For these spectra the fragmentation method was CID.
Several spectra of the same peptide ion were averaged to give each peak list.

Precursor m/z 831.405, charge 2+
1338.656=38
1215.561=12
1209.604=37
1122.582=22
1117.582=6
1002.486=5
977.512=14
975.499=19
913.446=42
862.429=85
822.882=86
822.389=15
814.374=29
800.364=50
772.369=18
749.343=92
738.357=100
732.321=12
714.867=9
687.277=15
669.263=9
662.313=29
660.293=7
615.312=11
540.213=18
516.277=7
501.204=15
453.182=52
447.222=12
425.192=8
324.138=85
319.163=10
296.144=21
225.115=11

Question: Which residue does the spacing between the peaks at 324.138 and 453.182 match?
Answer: Gap: 129.044 | Match: glutamate (E) | Residue mass: 129.043

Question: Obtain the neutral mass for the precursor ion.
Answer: 1660.795 Da [(m/z − 1.00728) × 2].

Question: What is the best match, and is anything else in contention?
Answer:
* WHESFLLSSGAGAGSR (prob. 0.99)

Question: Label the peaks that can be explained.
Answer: a2 (296.14); y3 (319.16); b2 (324.14); a3 (425.19); y5 (447.22); b3 (453.18); internal-HESF (501.20); b4 (540.21); y8 (662.31); b5-H2O (669.26); b5 (687.28); y9-NH3 (732.32); y15^2 (738.36); y9 (749.34); a6 (772.37); b6 (800.36); precursor-H2O^2 (822.39); precursor-NH3^2 (822.88); y10 (862.43); b7 (913.45); y11 (975.50); y12 (1122.58); y13 (1209.60); b11 (1215.56); y14 (1338.66)